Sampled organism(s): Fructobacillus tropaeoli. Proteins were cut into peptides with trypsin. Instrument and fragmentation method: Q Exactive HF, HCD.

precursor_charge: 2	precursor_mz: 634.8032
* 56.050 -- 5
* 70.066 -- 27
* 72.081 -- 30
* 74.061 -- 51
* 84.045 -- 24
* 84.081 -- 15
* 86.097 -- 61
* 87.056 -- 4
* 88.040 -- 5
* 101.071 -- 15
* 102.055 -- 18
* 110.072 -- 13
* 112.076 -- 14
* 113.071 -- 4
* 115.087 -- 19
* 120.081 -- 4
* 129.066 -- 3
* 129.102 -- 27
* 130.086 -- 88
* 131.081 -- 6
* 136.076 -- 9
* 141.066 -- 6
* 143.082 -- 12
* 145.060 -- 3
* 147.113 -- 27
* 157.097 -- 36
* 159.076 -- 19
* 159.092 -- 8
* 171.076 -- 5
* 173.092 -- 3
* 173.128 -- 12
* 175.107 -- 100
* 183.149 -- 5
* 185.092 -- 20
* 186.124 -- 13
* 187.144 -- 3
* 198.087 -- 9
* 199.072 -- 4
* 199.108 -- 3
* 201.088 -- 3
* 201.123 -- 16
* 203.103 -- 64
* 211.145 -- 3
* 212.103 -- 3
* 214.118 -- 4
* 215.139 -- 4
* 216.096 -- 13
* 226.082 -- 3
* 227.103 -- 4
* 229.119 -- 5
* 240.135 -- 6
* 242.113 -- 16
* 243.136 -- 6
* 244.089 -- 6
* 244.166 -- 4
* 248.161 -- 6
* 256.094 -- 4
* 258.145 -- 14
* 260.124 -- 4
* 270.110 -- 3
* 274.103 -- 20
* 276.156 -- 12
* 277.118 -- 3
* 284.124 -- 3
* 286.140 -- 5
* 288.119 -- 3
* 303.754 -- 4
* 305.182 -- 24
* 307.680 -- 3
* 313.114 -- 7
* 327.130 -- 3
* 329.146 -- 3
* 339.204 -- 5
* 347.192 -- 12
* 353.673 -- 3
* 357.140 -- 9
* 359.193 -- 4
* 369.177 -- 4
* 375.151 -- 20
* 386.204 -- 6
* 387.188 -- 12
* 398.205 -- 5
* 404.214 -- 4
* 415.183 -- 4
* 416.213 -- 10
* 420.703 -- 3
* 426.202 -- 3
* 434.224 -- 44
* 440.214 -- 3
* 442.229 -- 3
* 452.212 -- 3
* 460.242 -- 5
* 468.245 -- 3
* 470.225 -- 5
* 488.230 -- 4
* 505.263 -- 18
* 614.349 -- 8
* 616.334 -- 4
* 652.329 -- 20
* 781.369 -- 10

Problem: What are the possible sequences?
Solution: {"TTGDIEFASAEK": "99%"}

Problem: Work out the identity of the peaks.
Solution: {"y1 +K": 147.113, "y2 +E": 276.156, "y3 +A": 347.192, "y4 +S": 434.224, "y5 +A": 505.263, "y6 +F": 652.329, "y7 +E": 781.369, "b2 +TT": 203.103, "b3 +G": 260.124, "b4 +D": 375.151, "b5 +I": 488.230, "y1-H2O": 129.102, "y1-NH3": 130.086, "y2-H2O": 258.145, "y4-H2O": 416.213, "b2-H2O": 185.092, "b3-H2O": 242.113, "b4-H2O": 357.140, "b5-H2O": 470.225, "a1": 74.061, "a2": 175.107, "a5": 460.242, "TG-CO internal": 131.081, "TG-H2O internal": 141.066, "TG internal": 159.076, "AE-CO internal": 173.092, "AE internal": 201.088, "DI-CO internal": 201.123, "DI internal": 229.119, "TGD-H2O internal": 256.094, "SAE-H2O internal": 270.110, "TGD internal": 274.103, "EF internal": 277.118, "GDI internal": 286.140, "SAE internal": 288.119, "TGDI internal": 387.188, "GDIE internal": 415.183, "imm(E-H2O)": 84.045, "imm(K-NH3)": 84.081, "imm(L/I)": 86.097, "imm(D)": 88.040, "imm(E)": 102.055, "imm(F)": 120.081}

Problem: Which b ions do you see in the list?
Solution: b2, b3, b4 and b5.

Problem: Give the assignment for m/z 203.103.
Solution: m/z 203.103 is due to b2, that is, the first 2 residues (TT), charge 1+.

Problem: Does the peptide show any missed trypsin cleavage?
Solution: No missed cleavages.